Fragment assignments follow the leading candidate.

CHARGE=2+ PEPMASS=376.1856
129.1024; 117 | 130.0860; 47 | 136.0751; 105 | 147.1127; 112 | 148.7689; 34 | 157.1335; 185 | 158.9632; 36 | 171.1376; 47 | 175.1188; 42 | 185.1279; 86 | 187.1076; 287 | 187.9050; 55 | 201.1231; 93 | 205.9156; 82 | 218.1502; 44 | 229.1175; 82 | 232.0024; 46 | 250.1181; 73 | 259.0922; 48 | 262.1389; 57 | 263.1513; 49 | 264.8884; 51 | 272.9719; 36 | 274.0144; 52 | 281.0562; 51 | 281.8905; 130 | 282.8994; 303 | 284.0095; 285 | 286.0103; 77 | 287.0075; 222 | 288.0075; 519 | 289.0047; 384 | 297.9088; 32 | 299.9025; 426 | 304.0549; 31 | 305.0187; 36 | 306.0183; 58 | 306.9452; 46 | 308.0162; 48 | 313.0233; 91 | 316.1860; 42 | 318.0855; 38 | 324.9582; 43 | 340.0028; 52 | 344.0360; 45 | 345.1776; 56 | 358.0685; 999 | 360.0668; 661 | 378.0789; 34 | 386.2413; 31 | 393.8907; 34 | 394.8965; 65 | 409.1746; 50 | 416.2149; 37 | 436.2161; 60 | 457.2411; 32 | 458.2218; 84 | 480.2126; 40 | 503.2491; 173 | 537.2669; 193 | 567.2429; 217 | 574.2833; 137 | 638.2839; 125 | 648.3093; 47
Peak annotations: 567.2429 y5, 157.1335 a2, 503.2491 y5-CH4SO, 574.2833 y6-CH4SO, 638.2839 y6, 129.1024 y1-H2O, 147.1127 y1, 185.1279 b2, 262.1389 y2, 345.1776 y3-CH4SO, 409.1746 y3, 130.0860 y1-NH3, 480.2126 y4, 416.2149 y4-CH4SO
Assignment: LASAM[+15.9949]DK
Conf.: 0.90
Alternatives: none found
Modified residues: oxidation on M5 | Formula: C30H54N8O12S | Calculated monoisotopic mass: 750.3582 Da | Mass error: -2.1 ppm | Matched intensity: 18% | Bond coverage: 6 of 6 | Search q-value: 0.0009 | Organism: Vibrio cholerae | Order not shown by the fragments: none

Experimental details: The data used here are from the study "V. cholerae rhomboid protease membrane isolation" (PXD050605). Taxonomy: Vibrio cholerae O1 biovar El Tor str. N16961. Proteolytic enzyme: trypsin. Spectra from Orbitrap Fusion Lumos.